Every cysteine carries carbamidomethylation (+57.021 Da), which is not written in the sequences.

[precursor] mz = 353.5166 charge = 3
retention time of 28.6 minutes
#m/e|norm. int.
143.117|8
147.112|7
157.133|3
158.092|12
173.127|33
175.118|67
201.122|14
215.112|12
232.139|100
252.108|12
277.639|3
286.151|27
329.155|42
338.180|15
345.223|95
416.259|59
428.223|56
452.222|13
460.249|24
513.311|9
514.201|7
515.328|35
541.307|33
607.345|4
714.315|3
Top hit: SLHNFDIGR, secure, 99%
Calculated monoisotopic mass: 1057.5305 Da
Mass error: -2.4 ppm
Explained intensity: 59%
Bond coverage: 7 of 8
Annotation:
175.118: y1 +R
232.139: y2 +G
345.223: y3 +I
460.249: y4 +D
201.122: b2 +SL
338.180: b3 +H
452.222: b4 +N
714.315: b6 +FD
158.092: y1-NH3
215.112: y2-NH3
173.127: a2
252.108: int. HN
514.201: int. HNFD

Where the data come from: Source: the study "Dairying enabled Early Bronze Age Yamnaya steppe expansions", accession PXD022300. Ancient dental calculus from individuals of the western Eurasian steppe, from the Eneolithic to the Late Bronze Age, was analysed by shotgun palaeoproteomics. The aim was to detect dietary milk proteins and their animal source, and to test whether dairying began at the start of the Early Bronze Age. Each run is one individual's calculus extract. Conditions of this sample: organism: Homo sapiens; material: dental calculus (ancient). Enzyme: trypsin. Spectra from Q Exactive HF.